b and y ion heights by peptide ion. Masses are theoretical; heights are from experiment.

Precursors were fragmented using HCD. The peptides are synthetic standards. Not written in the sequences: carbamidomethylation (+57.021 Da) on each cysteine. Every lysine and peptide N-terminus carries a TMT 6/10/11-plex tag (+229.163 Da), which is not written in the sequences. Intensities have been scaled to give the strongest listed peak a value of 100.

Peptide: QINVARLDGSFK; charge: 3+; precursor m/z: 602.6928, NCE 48
120.081 22 F immonium
358.229 100 b1
376.276 46 y1
456.285 6 b6^2+
471.313 41 b2
523.344 13 y2
561.827 2 y8^2+
570.340 7 b8^2+
585.356 73 b3
610.376 5 y3
611.361 2 y9^2+
667.398 28 y4
684.424 22 b4
724.925 3 y11^2+
755.461 10 b5
782.425 13 y5
895.509 7 y6
911.562 3 b6

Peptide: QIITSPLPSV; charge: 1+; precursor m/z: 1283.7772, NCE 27
302.171 15 y3
358.229 13 b1
471.313 26 b2
512.308 10 y5
584.397 53 b3
599.340 4 y6
685.445 48 b4
700.388 2 y7
772.477 100 b5
813.472 3 y8
869.529 3 b6
926.556 2 y9
982.613 96 b7
1079.666 1 b8
1166.698 9 b9

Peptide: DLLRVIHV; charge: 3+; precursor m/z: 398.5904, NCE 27
118.086 14 y1
255.145 8 y2
345.197 10 b1
364.237 13 b4^2+
368.229 1 y3
413.771 19 b5^2+
425.287 8 y7^2+
458.281 7 b2
467.298 1 y4
470.313 100 b6^2+
538.843 92 b7^2+
571.365 2 b3
939.619 3 b6

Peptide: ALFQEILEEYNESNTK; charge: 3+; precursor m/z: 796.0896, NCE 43
301.207 17 b1
376.276 36 y1
414.291 37 b2
477.323 21 y2
561.360 36 b3
591.366 16 y3
678.398 27 y4
689.418 35 b4
807.441 9 y5
818.461 100 b5
921.484 8 y6
931.545 29 b6
1044.629 7 b7
1084.547 3 y7
1173.672 4 b8
1302.714 2 b9

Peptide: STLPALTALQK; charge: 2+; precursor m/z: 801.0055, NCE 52
317.202 100 b1
376.276 20 y1
418.250 93 b2
487.316 12 y7^2+
504.334 15 y2
531.334 40 b3
617.418 4 y3
628.387 5 b4
688.456 2 y4
699.424 12 b5
789.503 1 y5
812.508 2 b6

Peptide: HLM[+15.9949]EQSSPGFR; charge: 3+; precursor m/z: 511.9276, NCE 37
175.119 26 y1
184.118 5 b1^2+
238.634 20 y4^2+
240.660 24 b2^2+
282.150 1 y5^2+
314.178 46 b3^2+
322.187 3 y2
367.229 100 b1
378.699 20 b4^2+
379.209 21 y3
442.729 6 b5^2+
476.262 73 y4
480.313 61 b2
486.245 2 b6^2+
627.349 15 b3
650.326 73 y6
756.391 14 b4
778.384 21 y7
884.450 1 b5
907.427 18 y8
971.482 1 b6

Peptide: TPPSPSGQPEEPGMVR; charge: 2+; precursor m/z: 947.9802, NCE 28
175.119 4 y1
331.218 40 b1
559.302 16 y5
612.355 4 b4
685.822 1 y13^2+
688.345 5 y6
734.348 2 y14^2+
782.875 100 y15^2+
914.440 6 y8
981.520 5 b8
1207.616 3 b10
1283.605 5 y12
1336.658 6 b11
1467.690 3 y14
1564.742 14 y15

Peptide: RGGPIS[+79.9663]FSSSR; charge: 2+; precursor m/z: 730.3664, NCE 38
175.119 100 y1
262.151 19 y2
349.183 17 y3
355.729 8 b5^2+
386.271 73 b1
436.215 16 y4
443.293 10 b2
500.314 13 b3
583.283 41 y5
597.367 4 b4
710.451 13 b5

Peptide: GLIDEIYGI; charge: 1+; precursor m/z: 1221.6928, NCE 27
287.192 8 b1
352.187 4 y3
400.276 29 b2
513.360 46 b3
628.387 94 b4
757.429 92 b5
870.513 100 b6
1033.577 29 b7
1090.598 8 b8

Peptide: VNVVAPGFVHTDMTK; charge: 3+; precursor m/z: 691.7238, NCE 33
329.239 12 b1
376.276 34 y1
443.282 11 b2
477.323 29 y2
481.252 38 y6^2+
530.787 4 y7^2+
542.350 34 b3
608.364 43 y3
625.366 15 b10^2+
641.418 54 b4
675.890 10 b11^2+
681.358 17 y10^2+
712.456 100 b5
716.876 2 y11^2+
723.391 56 y4
733.404 22 b12^2+
824.439 79 y5
866.530 24 b7
961.497 34 y6
1013.598 44 b8
1060.566 6 y7
1112.667 35 b9
1264.656 2 y9
1361.708 6 y10

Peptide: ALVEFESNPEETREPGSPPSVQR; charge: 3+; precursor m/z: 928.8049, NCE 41
175.119 68 y1
293.669 1 y5^2+
301.207 100 b1
303.178 11 y2
342.195 9 y6^2+
402.246 7 y3
414.291 86 b2
462.749 1 y9^2+
489.278 6 y4
513.360 53 b3
586.331 15 y5
605.320 5 y11^2+
642.402 76 b4
655.844 19 y12^2+
683.383 48 y6
720.365 8 y13^2+
770.416 6 y7
789.471 25 b5
827.437 8 y8
833.413 9 y15^2+
866.441 4 b13^2+
918.513 21 b6
924.490 69 y9
930.962 2 b14^2+
933.951 9 y17^2+
998.472 2 y18^2+
1005.545 11 b7
1008.000 2 b16^2+
1051.516 4 b17^2+
1053.532 12 y10
1072.006 6 y19^2+
1119.588 12 b8
1136.527 4 y20^2+
1186.062 3 y21^2+
1242.604 3 y22^2+
1305.648 2 b22^2+
1345.684 2 b10